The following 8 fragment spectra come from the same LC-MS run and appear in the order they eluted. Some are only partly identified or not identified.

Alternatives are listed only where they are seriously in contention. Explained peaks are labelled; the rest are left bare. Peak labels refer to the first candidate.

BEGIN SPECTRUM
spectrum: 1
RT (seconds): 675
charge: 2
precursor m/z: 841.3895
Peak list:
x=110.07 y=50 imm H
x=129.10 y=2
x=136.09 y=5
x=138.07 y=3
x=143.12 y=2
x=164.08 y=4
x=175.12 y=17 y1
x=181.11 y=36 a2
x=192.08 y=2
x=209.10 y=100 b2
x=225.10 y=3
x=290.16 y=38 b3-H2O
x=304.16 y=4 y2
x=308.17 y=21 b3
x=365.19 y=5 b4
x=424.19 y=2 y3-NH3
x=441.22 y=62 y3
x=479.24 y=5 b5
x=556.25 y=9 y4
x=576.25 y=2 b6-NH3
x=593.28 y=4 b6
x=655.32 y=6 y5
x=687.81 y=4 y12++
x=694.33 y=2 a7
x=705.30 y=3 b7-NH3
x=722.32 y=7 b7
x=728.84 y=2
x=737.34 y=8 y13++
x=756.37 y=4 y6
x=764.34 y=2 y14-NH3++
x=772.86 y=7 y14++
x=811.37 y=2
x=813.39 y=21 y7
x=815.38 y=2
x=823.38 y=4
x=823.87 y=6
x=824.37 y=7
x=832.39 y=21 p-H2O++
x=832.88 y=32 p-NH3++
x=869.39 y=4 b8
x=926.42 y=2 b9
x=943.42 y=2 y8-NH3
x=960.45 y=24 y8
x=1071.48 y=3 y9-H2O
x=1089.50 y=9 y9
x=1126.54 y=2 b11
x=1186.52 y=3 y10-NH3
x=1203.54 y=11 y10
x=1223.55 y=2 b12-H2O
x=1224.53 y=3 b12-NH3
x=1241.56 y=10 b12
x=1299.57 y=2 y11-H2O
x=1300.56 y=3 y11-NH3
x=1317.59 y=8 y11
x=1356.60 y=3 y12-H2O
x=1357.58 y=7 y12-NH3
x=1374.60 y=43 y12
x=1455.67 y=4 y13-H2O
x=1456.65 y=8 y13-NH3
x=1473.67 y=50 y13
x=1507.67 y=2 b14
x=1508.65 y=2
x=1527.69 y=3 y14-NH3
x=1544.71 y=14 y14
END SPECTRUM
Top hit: HAVGNNEFGTVDHER (almost certain)

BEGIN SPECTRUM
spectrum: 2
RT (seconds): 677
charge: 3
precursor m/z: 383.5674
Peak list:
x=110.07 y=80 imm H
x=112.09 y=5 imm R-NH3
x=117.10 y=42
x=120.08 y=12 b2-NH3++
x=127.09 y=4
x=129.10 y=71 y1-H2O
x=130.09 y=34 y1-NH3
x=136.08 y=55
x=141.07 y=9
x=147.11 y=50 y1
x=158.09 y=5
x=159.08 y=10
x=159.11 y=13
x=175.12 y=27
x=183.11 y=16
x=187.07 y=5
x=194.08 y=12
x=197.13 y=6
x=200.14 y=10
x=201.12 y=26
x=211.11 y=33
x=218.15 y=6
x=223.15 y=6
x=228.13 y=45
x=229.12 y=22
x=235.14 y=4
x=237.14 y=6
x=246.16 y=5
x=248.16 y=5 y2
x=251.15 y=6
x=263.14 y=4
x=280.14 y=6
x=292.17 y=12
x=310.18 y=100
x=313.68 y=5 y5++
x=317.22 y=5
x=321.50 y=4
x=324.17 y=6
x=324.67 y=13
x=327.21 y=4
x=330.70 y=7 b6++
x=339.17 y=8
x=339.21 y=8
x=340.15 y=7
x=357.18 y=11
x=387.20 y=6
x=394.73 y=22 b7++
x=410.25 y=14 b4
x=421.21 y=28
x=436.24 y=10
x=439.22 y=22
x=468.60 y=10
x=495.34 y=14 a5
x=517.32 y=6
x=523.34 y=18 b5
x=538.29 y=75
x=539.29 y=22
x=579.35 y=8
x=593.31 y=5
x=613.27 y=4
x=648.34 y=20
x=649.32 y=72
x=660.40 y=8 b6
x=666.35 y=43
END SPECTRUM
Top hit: RVPGLHQLTK (almost certain)

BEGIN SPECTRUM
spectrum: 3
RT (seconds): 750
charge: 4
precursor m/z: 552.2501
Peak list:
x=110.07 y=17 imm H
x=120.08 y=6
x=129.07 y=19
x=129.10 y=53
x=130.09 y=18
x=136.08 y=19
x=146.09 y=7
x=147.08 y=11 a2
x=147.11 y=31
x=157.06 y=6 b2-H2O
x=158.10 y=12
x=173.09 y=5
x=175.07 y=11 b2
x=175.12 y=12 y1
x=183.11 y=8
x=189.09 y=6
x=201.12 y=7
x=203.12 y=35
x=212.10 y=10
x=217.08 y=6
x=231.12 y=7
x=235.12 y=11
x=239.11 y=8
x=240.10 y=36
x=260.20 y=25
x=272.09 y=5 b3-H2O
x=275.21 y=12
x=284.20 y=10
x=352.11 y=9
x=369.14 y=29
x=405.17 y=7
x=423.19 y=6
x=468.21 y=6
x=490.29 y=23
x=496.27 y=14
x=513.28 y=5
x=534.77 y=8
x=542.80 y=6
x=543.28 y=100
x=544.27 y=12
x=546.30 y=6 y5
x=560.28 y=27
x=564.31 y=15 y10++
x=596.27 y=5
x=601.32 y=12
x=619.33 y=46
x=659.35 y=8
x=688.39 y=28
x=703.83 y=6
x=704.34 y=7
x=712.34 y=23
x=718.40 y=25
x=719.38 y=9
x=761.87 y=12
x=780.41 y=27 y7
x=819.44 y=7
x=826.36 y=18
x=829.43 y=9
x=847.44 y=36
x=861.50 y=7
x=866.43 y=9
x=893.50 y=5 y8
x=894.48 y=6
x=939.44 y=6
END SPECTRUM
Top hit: SSDSESNENEPHLPHGVSQR (highly likely)
Apparently also in the isolation window: QQEVETELK, charge 2, m/z 552.28; its peaks: y1 = 147.11, y2 = 260.20, y4 = 490.29, y5 = 619.33, y6 = 718.40, y7 = 847.44

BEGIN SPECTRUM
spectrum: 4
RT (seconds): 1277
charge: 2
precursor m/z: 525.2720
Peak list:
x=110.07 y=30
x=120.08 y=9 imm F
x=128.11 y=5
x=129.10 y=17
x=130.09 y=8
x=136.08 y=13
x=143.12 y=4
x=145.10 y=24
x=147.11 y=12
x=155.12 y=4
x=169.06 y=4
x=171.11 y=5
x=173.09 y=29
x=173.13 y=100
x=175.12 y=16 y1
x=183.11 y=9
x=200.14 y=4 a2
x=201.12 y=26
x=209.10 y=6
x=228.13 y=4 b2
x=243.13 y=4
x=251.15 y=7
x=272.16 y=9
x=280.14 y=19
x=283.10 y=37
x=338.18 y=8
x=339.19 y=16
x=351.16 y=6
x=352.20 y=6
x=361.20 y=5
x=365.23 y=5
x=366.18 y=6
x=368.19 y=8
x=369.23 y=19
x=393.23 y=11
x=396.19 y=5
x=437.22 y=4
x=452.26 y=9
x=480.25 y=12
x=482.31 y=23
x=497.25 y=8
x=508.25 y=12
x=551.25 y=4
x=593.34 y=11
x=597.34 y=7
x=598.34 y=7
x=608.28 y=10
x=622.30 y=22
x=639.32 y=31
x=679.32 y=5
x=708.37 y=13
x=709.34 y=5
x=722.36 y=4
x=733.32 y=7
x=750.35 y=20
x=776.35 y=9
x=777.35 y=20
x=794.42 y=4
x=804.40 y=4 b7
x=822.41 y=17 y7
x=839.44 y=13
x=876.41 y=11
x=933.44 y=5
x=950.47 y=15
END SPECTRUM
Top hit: QVFSDVQAR (about even); GIENKAFDR (less likely)

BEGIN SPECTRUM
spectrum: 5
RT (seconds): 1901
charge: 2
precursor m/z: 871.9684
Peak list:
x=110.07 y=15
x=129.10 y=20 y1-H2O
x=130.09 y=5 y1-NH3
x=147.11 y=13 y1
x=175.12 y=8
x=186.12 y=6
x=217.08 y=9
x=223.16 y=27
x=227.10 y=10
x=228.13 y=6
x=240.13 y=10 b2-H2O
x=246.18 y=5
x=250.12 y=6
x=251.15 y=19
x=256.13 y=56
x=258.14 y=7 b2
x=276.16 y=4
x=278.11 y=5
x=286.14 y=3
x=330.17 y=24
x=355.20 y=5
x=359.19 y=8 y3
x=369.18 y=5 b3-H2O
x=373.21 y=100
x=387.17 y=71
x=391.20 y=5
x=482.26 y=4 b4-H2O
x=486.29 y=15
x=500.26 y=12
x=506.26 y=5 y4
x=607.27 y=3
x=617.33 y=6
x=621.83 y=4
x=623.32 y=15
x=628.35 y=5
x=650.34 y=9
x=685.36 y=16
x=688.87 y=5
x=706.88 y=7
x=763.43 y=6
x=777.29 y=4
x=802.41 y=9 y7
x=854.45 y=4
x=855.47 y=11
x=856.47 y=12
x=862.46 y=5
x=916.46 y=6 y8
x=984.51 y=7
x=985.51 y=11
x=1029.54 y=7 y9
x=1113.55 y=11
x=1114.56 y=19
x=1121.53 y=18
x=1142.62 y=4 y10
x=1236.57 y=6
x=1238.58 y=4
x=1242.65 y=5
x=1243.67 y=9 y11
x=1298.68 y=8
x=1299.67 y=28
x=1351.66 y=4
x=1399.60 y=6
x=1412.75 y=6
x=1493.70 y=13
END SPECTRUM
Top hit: EKEITIINPAQFPDK (highly likely)

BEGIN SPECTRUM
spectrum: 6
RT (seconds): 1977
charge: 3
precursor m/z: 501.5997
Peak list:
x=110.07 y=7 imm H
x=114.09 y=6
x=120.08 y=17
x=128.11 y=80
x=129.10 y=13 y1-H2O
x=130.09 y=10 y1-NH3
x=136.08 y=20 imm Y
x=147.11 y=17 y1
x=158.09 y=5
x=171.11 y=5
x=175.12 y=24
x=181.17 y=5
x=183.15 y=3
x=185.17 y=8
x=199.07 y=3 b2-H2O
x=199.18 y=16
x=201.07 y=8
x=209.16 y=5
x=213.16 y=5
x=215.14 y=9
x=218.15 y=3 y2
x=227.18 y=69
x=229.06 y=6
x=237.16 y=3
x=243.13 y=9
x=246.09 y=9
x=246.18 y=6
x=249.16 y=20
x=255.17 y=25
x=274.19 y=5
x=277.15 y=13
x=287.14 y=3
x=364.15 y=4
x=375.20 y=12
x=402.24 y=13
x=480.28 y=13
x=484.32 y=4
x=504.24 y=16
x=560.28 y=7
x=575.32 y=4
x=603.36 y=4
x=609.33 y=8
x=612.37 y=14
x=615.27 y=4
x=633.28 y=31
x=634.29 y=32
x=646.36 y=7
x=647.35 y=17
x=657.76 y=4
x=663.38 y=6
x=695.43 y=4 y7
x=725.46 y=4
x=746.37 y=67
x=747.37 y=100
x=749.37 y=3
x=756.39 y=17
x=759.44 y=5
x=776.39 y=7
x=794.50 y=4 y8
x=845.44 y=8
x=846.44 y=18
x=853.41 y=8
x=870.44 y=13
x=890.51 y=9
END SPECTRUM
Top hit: ESSEYIVAHVLGAK (more likely than not)
Apparently also in the isolation window: MNFESFVK, charge 2, m/z 501.24; its peaks: b2 = 246.09, y2 = 246.18, y4 = 480.28, y5 = 609.33, y6 = 756.39, y7 = 870.44

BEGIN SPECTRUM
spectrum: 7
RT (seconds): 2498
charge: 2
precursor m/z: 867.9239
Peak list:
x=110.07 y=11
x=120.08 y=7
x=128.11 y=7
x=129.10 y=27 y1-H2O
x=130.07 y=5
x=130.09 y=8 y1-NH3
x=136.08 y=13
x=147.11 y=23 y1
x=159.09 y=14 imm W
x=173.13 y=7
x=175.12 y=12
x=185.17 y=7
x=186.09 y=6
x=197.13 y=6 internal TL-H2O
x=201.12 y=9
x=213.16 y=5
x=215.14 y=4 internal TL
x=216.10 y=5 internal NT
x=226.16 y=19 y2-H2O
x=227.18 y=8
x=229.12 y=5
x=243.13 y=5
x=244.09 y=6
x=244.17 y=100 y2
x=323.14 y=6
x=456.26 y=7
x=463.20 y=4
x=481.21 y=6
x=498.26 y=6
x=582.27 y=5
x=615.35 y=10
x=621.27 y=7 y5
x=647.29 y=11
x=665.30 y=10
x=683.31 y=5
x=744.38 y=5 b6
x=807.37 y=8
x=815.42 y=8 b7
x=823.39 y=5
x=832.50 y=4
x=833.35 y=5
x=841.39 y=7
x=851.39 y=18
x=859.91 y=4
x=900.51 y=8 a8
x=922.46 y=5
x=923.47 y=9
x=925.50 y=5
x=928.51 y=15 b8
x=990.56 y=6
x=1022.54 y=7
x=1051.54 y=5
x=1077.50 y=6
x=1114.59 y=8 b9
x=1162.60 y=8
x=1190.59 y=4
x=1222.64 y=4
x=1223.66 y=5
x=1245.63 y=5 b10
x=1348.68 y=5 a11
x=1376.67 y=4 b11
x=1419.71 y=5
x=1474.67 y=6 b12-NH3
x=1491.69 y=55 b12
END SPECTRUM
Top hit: RMNTLQAIWMMDPK (highly likely)

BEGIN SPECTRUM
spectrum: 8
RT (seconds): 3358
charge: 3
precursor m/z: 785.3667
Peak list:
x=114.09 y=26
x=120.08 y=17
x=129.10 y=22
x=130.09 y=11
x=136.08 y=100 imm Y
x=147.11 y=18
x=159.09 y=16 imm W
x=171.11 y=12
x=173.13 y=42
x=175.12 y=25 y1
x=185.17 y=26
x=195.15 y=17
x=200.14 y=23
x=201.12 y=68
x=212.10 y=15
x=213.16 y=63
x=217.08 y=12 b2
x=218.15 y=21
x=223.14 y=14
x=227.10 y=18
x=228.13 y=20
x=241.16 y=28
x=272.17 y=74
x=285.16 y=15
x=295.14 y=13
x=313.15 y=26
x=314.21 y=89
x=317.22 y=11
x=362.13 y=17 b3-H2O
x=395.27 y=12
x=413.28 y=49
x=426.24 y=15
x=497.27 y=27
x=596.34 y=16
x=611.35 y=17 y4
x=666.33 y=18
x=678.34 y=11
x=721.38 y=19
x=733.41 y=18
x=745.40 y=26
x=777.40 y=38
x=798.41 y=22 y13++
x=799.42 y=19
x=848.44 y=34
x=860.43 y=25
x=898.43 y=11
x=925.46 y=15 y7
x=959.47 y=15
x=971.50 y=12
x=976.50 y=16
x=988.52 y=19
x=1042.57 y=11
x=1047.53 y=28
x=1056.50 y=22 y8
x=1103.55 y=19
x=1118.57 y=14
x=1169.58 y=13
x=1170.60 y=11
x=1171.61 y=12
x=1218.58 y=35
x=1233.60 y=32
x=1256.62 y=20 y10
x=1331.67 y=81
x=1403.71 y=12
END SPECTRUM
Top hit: DTYYDTPELSLMQADHWLR (highly likely)
Apparently also in the isolation window: SLLVIPNTLAVNAAQDSTDLVAK, charge 3, m/z 785.11; its peaks: y1 = 147.11, b2 = 201.12, y2 = 218.15, b3 = 314.21, y3 = 317.22, b4 = 413.28, y7 = 733.41, y8 = 848.44, y9 = 976.50, y10 = 1047.53, y11 = 1118.57

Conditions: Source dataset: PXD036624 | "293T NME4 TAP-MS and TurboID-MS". Origin (species): Homo sapiens. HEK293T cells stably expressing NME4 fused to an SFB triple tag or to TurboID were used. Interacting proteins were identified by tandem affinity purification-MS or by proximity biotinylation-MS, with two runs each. Sample conditions: strain: HEK293T; material: cells; treatment: bait: NME4. Proteolytic enzyme: trypsin. MS instrument: Q Exactive HF | fragmentation: HCD.